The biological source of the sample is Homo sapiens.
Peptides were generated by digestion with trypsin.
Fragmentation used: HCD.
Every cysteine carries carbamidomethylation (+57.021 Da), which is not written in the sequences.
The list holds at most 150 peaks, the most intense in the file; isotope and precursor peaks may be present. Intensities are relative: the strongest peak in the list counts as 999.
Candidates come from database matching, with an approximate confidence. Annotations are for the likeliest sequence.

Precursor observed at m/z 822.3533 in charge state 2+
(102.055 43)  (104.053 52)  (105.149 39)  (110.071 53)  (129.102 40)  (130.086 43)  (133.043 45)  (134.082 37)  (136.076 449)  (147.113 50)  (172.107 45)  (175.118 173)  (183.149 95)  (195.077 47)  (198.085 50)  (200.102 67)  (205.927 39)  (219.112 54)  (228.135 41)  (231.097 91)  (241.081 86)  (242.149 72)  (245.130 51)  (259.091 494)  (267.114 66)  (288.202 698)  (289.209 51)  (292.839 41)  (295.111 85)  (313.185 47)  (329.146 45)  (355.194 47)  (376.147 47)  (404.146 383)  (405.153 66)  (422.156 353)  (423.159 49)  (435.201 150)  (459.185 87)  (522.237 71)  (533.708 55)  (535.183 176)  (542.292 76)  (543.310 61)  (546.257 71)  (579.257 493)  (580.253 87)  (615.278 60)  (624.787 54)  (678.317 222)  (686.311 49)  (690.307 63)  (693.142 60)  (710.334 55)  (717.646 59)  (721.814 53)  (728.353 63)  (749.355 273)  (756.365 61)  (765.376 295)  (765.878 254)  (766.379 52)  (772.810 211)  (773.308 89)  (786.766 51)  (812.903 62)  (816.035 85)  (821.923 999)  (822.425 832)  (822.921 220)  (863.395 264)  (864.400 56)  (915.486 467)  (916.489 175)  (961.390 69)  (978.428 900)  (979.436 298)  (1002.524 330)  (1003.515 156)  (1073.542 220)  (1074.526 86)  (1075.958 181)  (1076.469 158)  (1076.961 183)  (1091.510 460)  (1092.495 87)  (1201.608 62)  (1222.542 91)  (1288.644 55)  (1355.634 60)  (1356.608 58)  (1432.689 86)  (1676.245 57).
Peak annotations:
y_1+ +K 147.113
y_3+ +CQ 435.201
y_4+ +S 522.237
y_5+ +G 579.257
y_6+ +V 678.317
y_7+ +A 749.355
y_8+ +N 863.395
y_9+ +N(+0.98) 978.428
y_10+ +L 1091.510
y_10++ 546.257
y_11+ +M 1222.542
b_2+ +EE 259.091
b_3+ +Y 422.156
y_1-H2O+ 129.102
y_1-NH3+ 130.086
y_9-NH3+ 961.390
b_2-H2O+ 241.081
b_3-H2O+ 404.146
b_4-H2O+ 535.183
a_1+ 102.055
a_2+ 231.097
int AVG 228.135
int ML 245.130
int YM-CO 267.114
int YM 295.111
imm M 104.053
imm C(cam) 133.043
imm Y 136.076
b_3-H2O+ isotope 405.153
b_3+ isotope 423.159
y_8+ isotope 864.400
y_9+ isotope 979.436
Putative peptide: EEYMLN(+0.98)NAVGSCQK
Reliability: highly likely, 95%
Also possible: none in contention
PTMs: deamidation on N6
Molecular formula: C67H106N18O26S2
Calculated mass: 1642.6967 Da
Matched intensity: 42%
Backbone bonds with an ion: 11 of 13
Stretches of unproven order: C12-Q13